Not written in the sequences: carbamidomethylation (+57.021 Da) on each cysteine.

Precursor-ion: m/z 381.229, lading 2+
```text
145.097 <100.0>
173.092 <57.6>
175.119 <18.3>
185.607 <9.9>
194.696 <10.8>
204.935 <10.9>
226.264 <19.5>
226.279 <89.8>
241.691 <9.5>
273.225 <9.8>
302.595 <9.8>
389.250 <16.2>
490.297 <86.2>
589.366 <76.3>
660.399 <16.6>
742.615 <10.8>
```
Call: TAVTTLR
Confidence in the match: 99%
PTMs: none
Calculated monoisotopic mass: 760.4443 Da
Explained intensity: 67%
Bonds covered: 5 of 6
Precursor neutral mass: 760.443 Da
Order not shown by the fragments: T5-L6
Labelled peaks: [(175.12, "y1"), (389.25, "y3"), (490.30, "y4"), (589.37, "y5"), (660.40, "y6"), (173.09, "b2"), (145.10, "a2")]

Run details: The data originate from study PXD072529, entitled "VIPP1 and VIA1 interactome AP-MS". Species in the dataset: Synechocystis sp. PCC 6803 and Chlamydomonas reinhardtii. The sample: extract: co-immunoprecipitation eluate, in-gel trypsin digest. Enzymatic digestion was performed using trypsin. Spectra were acquired by HCD fragmentation.